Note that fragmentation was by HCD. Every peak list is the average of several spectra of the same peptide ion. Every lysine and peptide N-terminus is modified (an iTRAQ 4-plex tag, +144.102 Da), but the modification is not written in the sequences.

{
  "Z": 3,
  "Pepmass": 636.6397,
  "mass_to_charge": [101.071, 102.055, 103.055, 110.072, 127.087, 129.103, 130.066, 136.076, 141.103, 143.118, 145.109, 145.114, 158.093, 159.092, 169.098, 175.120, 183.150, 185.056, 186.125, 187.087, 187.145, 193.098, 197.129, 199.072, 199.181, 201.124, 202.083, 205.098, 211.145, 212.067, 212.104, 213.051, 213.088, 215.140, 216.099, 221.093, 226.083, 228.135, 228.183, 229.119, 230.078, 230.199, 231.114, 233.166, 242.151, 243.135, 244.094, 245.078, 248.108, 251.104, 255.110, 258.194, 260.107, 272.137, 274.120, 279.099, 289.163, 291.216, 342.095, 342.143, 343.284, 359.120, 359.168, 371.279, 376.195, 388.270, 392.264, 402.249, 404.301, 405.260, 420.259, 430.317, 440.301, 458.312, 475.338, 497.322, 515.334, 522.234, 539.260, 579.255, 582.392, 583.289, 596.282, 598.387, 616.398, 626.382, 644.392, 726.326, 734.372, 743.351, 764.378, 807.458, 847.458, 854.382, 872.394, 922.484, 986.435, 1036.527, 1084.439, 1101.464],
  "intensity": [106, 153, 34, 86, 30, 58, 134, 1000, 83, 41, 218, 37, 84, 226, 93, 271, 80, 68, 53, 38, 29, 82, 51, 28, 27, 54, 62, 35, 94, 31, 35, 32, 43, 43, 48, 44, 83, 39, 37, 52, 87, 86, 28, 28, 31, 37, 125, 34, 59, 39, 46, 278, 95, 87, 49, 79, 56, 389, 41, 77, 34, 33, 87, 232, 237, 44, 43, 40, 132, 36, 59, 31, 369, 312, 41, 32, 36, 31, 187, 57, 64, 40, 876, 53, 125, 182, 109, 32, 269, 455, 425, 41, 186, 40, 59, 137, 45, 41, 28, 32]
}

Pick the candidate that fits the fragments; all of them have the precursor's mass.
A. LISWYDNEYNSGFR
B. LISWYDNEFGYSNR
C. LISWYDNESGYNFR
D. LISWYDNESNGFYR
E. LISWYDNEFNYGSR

Which one? B, LISWYDNEFGYSNR.

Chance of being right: 0.99
Fragment annotation: immonium Y at 136.076, y5 at 596.282, y6 at 743.351, b3-H2O at 440.301, b3 at 458.312, b1 at 258.194, y1 at 175.120, y3 at 376.195, b2 at 371.279, immonium W at 159.092, whole tag at 145.109, y4 at 539.260, b4-H2O at 626.382, immonium E at 102.055, b6 at 922.484, a4 at 616.398, internal NE at 244.094, b4 at 644.392, internal DN at 230.078, y2-NH3 at 272.137, y3-NH3 at 359.168, a1 at 230.199, y1-NH3 at 158.093, internal NE-H2O at 226.083, internal GY-CO at 193.098, internal YD at 279.099, internal SN at 202.083, y7 at 872.394, y5-NH3 at 579.255, y2 at 289.163, internal IS at 201.124, internal SW at 274.120, internal NE-CO at 216.099, y8 at 986.435, internal GY at 221.093, b7 at 1036.527, b5 at 807.458, y7-H2O at 854.382, internal YS at 251.104, internal FG at 205.098, a2 at 343.284, internal DNE at 359.120, y6-NH3 at 726.326, y9 at 1101.464, a3 at 430.317, y4-NH3 at 522.234, y9-NH3 at 1084.439